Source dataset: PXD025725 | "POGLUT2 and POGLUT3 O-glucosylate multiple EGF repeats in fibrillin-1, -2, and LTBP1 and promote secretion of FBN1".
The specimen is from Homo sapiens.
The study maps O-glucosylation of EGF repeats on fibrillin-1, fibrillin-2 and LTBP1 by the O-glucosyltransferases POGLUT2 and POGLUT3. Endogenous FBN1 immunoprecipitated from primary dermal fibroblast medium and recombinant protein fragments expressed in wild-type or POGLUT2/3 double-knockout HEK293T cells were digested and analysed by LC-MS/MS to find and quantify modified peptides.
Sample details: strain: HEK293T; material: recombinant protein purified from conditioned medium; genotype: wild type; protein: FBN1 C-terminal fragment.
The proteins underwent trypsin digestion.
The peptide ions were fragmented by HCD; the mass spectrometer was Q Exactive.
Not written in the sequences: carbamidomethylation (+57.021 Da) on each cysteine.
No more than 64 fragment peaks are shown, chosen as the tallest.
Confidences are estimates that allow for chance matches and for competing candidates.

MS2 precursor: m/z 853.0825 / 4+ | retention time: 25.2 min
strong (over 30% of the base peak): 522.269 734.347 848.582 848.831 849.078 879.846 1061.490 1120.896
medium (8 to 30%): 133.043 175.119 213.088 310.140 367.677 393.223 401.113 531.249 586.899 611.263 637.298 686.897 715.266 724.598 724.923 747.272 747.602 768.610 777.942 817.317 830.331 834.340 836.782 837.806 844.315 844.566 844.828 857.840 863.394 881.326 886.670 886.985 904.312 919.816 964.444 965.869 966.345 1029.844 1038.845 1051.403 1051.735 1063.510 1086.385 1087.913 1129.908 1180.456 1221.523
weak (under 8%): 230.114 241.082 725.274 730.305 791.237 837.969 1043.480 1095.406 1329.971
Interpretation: QECCCALKGEGWGDPCELCPTEPDEAFR with a calcium ion in place of two protons (+37.947 Da); the site is not settled
ID confidence: possible, 40%
Alternative assignments: other - possible, 60%
Ion assignments: 734.347: y_6 | 1061.490: y_9 | 848.831: precursor-NH3++++ | 849.078: precursor-NH3++++ isotope | 879.846: y_14++ | 848.582: precursor-H2O++++ | 522.269: y_4 | 367.677: y_6++ | 531.249: y_9++ | 133.043: immonium C(cam) | 863.394: y_7 | 817.317: b_14-H2O++ | 1029.844: b_17-NH3++ | 1051.735: y_26+++ isotope | 1086.385: b_18-NH3++ | 1221.523: y_10 | 904.312: b_7-H2O | 964.444: y_8 | 1180.456: y_20++ | 393.223: y_3 | 637.298: y_5 | 401.113: b_3-NH3 | 213.088: int. DP | 611.263: y_10++ | 175.119: y_1 | 1051.403: y_26+++ | 965.869: y_16++ | 241.082: b_2-NH3 | 791.237: b_6-H2O | 1043.480: y_9-H2O | 1329.971: b_22-NH3++ | 230.114: a_2